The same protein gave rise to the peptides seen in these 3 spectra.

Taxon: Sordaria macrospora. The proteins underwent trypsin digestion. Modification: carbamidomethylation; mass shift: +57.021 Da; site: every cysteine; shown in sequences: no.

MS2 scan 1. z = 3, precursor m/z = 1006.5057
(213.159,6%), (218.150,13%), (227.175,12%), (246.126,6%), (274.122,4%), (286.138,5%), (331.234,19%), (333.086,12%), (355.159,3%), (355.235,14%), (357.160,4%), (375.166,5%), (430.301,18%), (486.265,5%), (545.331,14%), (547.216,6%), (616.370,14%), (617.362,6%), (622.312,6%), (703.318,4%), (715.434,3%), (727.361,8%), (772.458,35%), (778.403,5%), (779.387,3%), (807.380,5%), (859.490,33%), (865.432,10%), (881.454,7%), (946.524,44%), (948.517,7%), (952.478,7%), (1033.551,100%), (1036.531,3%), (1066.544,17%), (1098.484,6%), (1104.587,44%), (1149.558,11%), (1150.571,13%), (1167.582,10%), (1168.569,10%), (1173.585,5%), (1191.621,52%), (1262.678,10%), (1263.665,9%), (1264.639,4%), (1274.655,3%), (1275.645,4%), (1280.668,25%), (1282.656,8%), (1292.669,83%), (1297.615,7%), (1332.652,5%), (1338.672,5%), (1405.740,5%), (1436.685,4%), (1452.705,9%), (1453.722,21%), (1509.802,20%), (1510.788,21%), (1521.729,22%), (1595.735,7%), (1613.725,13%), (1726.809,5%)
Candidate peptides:
1. LLQFNQHANTLGDCITSASSSGVADVLAK (0.99)
Peak identities: 213.159 (internal VL), 218.150 (y(2)), 227.175 (b(2)), 246.126 (internal CI-CO), 274.122 (internal CI), 286.138 (internal LGD), 331.234 (y(3)), 333.086 (internal GDC), 355.235 (b(3)), 357.160 (internal CIT-H2O), 375.166 (internal CIT), 430.301 (y(4)), 545.331 (y(5)), 616.370 (y(6)), 715.434 (y(7)), 772.458 (y(8)), 859.490 (y(9)), 881.454 (b(7)), 946.524 (y(10)), 1033.551 (y(11)), 1066.544 (b(9)), 1104.587 (y(12)), 1149.558 (b(10)-H2O), 1150.571 (b(10)-NH3), 1167.582 (b(10)), 1191.621 (y(13)), 1262.678 (b(11)-H2O), 1263.665 (b(11)-NH3), 1274.655 (y(14)-H2O), 1275.645 (y(14)-NH3), 1280.668 (b(11)), 1292.669 (y(14)), 1405.740 (y(15)), 1452.705 (b(13)), 1595.735 (b(14)-NH3)

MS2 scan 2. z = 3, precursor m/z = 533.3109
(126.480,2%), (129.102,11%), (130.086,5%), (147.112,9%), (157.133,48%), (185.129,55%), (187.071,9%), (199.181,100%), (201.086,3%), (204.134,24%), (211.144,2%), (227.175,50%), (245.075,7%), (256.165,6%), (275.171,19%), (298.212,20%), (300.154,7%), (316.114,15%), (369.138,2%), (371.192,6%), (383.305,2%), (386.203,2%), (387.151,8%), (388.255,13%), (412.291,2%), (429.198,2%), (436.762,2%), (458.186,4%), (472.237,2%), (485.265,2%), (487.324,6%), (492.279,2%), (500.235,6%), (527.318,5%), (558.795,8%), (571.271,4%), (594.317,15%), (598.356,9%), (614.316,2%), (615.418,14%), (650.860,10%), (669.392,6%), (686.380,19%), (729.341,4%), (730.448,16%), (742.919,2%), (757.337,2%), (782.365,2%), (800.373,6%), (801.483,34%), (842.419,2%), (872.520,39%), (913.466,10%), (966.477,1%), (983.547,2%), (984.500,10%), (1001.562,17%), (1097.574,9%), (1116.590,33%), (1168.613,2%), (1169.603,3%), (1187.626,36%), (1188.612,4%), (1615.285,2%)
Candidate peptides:
1. ILALADEAADKVLAGK (0.99)
Peak identities: 129.102 (y(1)-H2O), 130.086 (y(1)-NH3), 147.112 (y(1)), 157.133 (internal LA-CO), 185.129 (internal LA), 187.071 (internal AD), 199.181 (a(2)), 201.086 (internal EA), 204.134 (y(2)), 227.175 (b(2)), 245.075 (internal DE), 256.165 (internal ALA), 275.171 (y(3)), 298.212 (b(3)), 300.154 (internal LAD), 316.114 (internal ADE), 371.192 (internal ALAD), 386.203 (internal AADK), 387.151 (internal ADEA), 388.255 (y(4)), 412.291 (internal KVLA), 429.198 (internal LADE), 436.762 (y(9)²⁺), 487.324 (y(5)), 492.279 (y(10)-H2O²⁺), 558.795 (y(11)²⁺), 594.317 (y(12)²⁺), 615.418 (y(6)), 650.860 (y(13)²⁺), 686.380 (y(14)²⁺), 730.448 (y(7)), 742.919 (y(15)²⁺), 801.483 (y(8)), 872.520 (y(9)), 983.547 (y(10)-H2O), 1001.562 (y(10)), 1116.590 (y(11)), 1187.626 (y(12))

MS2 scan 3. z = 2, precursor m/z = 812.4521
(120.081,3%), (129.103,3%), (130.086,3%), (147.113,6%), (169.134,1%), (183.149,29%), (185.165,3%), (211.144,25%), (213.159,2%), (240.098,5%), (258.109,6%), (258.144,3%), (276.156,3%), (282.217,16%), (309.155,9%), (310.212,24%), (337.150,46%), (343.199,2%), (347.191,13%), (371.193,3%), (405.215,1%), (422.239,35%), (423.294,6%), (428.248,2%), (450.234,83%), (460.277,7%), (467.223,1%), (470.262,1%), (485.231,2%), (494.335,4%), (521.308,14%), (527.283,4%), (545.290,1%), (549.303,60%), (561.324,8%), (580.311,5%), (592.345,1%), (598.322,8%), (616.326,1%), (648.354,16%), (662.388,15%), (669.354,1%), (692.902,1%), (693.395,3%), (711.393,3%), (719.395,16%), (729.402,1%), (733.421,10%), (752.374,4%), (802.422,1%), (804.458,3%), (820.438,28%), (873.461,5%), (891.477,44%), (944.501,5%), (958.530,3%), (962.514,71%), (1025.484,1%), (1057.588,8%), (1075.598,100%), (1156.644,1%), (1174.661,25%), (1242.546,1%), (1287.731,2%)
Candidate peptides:
1. (pyro)-QQPLVLAATASTIAEK (0.99)
Peak identities: 129.103 (y(1)-H2O), 130.086 (y(1)-NH3), 147.113 (y(1)), 183.149 (internal PL-CO), 185.165 (internal LV-CO), 211.144 (internal PL), 213.159 (internal LV), 240.098 (b(2)), 258.144 (y(2)-H2O), 276.156 (y(2)), 309.155 (a(3)), 310.212 (internal PLV), 337.150 (b(3)), 347.191 (y(3)), 422.239 (a(4)), 423.294 (internal PLVL), 450.234 (b(4)), 460.277 (y(4)), 494.335 (internal PLVLA), 521.308 (a(5)), 549.303 (b(5)), 561.324 (y(5)), 648.354 (y(6)), 662.388 (b(6)), 692.902 (y(14)²⁺), 719.395 (y(7)), 733.421 (b(7)), 802.422 (y(8)-H2O), 804.458 (b(8)), 820.438 (y(8)), 873.461 (y(9)-H2O), 891.477 (y(9)), 944.501 (y(10)-H2O), 958.530 (b(10)-H2O), 962.514 (y(10)), 1057.588 (y(11)-H2O), 1075.598 (y(11)), 1156.644 (y(12)-H2O), 1174.661 (y(12))
Probable second peptide in the scan: AADLVQGPVLVEDTCLCFNALK, charge 3, m/z 811.74; its peaks: 258.109 (b(3)), 371.193 (b(4)), 470.262 (b(5)), 592.345 (y(5)), 598.322 (b(6)), 752.374 (y(6)), 1025.484 (y(8))

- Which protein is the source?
  Uncharacterized protein (SMACR_00557, A0A8S9A5M3).

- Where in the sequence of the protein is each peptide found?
  QQPLVLAATASTIAEK (27-42), LLQFNQHANTLGDCITSASSSGVADVLAK (90-118), ILALADEAADKVLAGK (226-241).

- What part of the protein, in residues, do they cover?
  25%, that is 61 of 246 residues.